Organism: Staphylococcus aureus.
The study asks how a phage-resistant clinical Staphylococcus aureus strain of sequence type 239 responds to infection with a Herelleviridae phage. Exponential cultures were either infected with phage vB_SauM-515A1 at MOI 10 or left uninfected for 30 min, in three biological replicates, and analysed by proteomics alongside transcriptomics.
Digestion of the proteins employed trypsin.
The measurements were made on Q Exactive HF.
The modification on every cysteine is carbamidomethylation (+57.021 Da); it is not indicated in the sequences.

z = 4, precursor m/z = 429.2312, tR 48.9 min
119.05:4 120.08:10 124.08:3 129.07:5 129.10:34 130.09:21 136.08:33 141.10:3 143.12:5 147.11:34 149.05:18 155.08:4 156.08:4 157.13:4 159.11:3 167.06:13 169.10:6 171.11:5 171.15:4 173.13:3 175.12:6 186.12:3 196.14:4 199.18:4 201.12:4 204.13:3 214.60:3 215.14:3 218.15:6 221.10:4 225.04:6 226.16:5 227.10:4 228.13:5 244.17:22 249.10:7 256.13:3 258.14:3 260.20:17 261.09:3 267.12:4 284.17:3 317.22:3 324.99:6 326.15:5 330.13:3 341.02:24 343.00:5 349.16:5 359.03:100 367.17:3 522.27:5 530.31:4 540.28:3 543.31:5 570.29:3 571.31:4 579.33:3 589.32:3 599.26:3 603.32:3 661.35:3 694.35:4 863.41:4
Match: TSHITIVVSDGKEEAK (0.90)
Modified residues: none | Formula: C73H124N20O27 | Calculated monoisotopic mass: 1712.8945 Da | Share of listed intensity explained: 22% | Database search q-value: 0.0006 | Protein: Large ribosomal subunit protein uL22 (rplV, Q99S26) | Protein positions: 100-115 | Species: Staphylococcus aureus | Precursor neutral mass: 1712.896 Da | Residues the ladder does not order: T1-H3, I4-T5, I6-V8, S9-D10, G11-E14
Fragment matches: 147.11 -> y_1; 218.15 -> y_2; 661.35 -> y_6; 863.41 -> y_8; 326.15 -> b_3; 540.28 -> b_5; 129.10 -> y_1-H2O; 130.09 -> y_1-NH3; 201.12 -> y_2-NH3; 522.27 -> b_5-H2O